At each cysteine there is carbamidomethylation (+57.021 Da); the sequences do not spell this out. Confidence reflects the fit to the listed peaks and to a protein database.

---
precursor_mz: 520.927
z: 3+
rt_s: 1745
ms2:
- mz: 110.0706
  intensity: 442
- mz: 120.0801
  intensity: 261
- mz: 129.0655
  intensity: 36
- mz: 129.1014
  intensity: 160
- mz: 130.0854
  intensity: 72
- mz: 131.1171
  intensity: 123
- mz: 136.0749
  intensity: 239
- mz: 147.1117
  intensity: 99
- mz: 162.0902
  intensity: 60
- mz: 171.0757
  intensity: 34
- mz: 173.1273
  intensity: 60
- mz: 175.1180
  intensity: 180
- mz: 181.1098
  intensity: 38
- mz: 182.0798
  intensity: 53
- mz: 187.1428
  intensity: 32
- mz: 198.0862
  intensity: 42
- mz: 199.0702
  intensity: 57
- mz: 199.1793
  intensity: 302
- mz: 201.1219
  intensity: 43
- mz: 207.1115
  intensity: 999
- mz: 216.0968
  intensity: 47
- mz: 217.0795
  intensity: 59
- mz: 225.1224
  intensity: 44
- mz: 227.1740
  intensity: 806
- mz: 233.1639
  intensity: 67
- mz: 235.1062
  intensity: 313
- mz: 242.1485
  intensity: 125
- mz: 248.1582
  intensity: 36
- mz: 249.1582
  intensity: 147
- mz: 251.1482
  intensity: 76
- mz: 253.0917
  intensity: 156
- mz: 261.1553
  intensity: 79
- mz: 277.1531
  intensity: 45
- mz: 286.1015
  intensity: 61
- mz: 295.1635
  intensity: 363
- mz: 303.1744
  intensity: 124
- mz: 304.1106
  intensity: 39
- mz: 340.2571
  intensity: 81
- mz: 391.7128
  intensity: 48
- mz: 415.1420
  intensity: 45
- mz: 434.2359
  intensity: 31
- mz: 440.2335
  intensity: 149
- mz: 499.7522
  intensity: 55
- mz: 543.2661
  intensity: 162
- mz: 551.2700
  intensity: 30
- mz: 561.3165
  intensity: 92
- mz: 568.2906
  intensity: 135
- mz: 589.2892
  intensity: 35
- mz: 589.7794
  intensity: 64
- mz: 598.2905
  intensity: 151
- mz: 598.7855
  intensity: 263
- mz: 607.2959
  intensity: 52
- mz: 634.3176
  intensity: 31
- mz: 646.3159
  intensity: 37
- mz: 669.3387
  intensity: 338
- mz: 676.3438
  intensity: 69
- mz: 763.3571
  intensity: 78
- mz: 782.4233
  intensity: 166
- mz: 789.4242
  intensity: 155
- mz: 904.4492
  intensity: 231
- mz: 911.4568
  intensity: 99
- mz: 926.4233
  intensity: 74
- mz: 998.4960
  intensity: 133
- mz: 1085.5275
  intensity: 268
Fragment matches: 175.1180 (y1 +R), 303.1744 (y2 +Q), 440.2335 (y3 +H), 568.2906 (y4 +Q), 669.3387 (y5 +T), 782.4233 (y6 +L), 391.7128 (y6++), 911.4568 (y7 +E), 998.4960 (y8 +S), 499.7522 (y8++), 1085.5275 (y9 +S), 543.2661 (y9++), 607.2959 (y10++ +Q), 235.1062 (b2 +SF), 551.2700 (y4-NH3), 598.2905 (y10-H2O++), 598.7855 (y10-NH3++), 207.1115 (a2), 198.0862 (internal QS-H2O), 199.0702 (internal SE-H2O), 216.0968 (internal QS), 217.0795 (internal SE), 242.1485 (internal IQ), 286.1015 (internal SSE-H2O), 304.1106 (internal SSE), 110.0706 (H immonium), 120.0801 (F immonium)
Match: SFIQSSELTQHQR [99%]
Molecular formula: C66H105N21O23
Intensity explained: 53%
Bonds covered: 11 of 12
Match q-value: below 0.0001
Species: Homo sapiens
Precursor neutral mass: 1559.759 Da
Residues the ladder does not order: S1-F2
Looks chimeric with: IYEEAWTK (2+), giving 147.1117 (y1), 248.1582 (y2), 277.1531 (b2), 434.2359 (y3), 634.3176 (y5), 763.3571 (y6), 926.4233 (y7)

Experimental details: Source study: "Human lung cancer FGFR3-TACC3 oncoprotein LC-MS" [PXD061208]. Species of origin: Homo sapiens. Digestion: trypsin. Instrument = Orbitrap Exploris 480; fragmentation = HCD.